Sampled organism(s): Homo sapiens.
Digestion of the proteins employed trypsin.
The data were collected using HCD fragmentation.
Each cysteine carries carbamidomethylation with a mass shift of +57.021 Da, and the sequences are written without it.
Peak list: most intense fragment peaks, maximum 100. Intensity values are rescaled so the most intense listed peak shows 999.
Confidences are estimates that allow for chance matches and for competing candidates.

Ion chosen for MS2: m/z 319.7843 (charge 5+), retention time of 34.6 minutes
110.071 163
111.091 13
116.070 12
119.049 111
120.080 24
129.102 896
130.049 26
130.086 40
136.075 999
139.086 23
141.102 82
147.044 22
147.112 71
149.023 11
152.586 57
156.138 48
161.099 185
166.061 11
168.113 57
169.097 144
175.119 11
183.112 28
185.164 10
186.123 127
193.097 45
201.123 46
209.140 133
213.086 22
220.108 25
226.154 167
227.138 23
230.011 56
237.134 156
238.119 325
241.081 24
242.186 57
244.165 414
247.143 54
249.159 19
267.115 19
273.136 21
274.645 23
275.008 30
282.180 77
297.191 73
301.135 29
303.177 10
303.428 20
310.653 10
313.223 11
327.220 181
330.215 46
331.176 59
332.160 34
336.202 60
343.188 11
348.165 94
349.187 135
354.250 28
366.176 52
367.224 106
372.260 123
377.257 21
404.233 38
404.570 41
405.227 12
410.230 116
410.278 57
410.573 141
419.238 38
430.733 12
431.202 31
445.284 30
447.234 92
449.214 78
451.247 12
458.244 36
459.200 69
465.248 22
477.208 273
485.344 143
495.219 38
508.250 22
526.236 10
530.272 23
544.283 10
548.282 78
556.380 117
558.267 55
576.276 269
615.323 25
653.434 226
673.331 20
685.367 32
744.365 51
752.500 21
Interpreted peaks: {"y1 +K": 147.112, "y2 +P": 244.165, "y3 +K": 372.260, "y4 +L": 485.344, "y5 +A": 556.380, "y6 +P": 653.434, "y6++": 327.220, "y7 +V": 752.500, "y8++ +H": 445.284, "y8+++": 297.191, "y9+++ +V": 330.215, "b2 +KG": 186.123, "b3 +Y": 349.187, "b12+++": 451.247, "y1-H2O": 129.102, "y1-NH3": 130.086, "y2-H2O": 226.154, "y2-NH3": 227.138, "y3-H2O": 354.250, "b2-H2O": 168.113, "b2-NH3": 169.097, "b3-H2O": 331.176, "b3-NH3": 332.160, "internal PAL": 282.180, "internal ALK": 313.223, "internal VHV": 336.202, "internal EVH-H2O": 348.165, "internal EVH": 366.176, "internal HVPA": 405.227, "internal PALK": 410.278, "internal EVHV": 465.248, "internal EEVH": 495.219, "imm H": 110.071, "imm Y": 136.075}
Proposed peptides:
#1 KGYEEVHVPALKPK (99%)
Modified residues: none
Calculated monoisotopic mass: 1593.8879 Da
Matched intensity: 58%
Protein match: U5 small nuclear ribonucleoprotein 200 kDa helicase (SNRNP200, O75643)
Location: 440-453
Taxon: Homo sapiens
Order taken from the database: K1-G2